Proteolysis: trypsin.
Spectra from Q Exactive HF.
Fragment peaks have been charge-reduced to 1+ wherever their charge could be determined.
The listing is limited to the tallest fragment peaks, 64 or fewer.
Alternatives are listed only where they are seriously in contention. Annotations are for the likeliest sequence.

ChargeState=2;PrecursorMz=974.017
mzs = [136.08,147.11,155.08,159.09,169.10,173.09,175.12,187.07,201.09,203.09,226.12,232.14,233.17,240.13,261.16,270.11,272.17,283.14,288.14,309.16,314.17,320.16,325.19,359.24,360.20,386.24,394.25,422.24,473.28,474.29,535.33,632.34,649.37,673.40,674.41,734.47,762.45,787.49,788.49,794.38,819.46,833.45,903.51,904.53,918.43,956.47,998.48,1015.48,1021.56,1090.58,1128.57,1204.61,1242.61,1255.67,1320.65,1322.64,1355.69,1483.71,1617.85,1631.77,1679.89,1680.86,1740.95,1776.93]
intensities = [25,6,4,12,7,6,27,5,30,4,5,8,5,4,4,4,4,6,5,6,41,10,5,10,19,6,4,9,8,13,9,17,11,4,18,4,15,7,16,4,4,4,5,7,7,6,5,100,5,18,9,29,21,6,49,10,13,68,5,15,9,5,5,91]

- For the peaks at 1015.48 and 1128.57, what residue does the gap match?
  Gap of 113.09 observed, consistent with residue mass 113.08 for leucine or isoleucine (L/I).

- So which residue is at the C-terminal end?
  Arginine, written R.

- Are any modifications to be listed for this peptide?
  Yes, it is modified: carbamidomethylation on C13.

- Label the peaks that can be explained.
  175.12  y1+
272.17  y2+
918.43  y8+
1015.48  y9+
1128.57  y10+
1242.61  y11+
1355.69  y12+
1679.89  y15+
1776.93  y16+
819.46  b8+
309.16  int. PPN
325.19  int. PNL
422.24  int. LPPN
535.33  int. PPNLL
649.37  int. PPNLLN

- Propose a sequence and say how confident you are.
  GLPPNLLNIPPGC(+57.02)AFNPR (firm, 99%)

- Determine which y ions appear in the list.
  y1, y2, y8, y9, y10, y11, y12, y15 and y16.

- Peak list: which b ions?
  b8.

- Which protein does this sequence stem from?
  Oligopeptide transport ATP-binding protein OppD (oppD5, A0ABY3YYY8), residues 293 to 310.

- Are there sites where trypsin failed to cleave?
  None present.